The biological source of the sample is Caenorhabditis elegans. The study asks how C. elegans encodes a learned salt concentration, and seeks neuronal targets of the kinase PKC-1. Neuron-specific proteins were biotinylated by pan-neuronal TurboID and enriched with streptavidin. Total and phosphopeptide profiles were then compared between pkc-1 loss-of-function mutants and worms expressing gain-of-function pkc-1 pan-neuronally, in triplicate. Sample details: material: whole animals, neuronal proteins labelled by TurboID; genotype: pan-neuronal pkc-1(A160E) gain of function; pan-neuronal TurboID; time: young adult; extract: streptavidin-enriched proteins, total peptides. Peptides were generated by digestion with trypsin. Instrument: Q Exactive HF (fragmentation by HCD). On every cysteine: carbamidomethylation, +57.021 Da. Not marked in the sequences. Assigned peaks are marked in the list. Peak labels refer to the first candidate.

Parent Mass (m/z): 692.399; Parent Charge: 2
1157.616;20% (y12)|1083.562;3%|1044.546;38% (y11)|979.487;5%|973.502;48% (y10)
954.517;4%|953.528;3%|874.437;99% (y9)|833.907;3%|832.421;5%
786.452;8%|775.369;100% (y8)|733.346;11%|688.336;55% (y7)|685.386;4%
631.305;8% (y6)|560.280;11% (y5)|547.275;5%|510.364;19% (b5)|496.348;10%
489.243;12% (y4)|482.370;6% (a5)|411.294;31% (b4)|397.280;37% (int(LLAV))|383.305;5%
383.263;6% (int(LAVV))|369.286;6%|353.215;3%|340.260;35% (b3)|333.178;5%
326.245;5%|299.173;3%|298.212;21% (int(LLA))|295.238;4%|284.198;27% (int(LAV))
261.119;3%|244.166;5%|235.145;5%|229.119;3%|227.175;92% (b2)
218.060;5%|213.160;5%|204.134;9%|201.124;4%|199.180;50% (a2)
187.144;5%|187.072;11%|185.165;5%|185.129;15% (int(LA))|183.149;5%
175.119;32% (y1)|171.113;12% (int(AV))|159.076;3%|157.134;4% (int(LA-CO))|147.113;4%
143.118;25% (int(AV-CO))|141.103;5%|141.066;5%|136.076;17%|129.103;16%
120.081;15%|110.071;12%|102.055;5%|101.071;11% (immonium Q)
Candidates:
* LLLAVVSGAAAQDR 99%
Molecular formula: C60H106N18O19; Calculated mass: 1382.7882 Da; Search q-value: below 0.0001; Source protein: Eukaryotic translation initiation factor 3 subunit A (egl-45, P34339); Neutral mass: 1382.783 Da; Stretches of unproven order: A11-D13
Further peaks fit a co-eluting peptide: GEGCFVWDVEGK (2+, m/z 691.81): y1 = 147.113, b2 = 187.072, y2 = 204.134, y3 = 333.178, y5 = 547.275, y6 = 733.346, y7 = 832.421, y8 = 979.487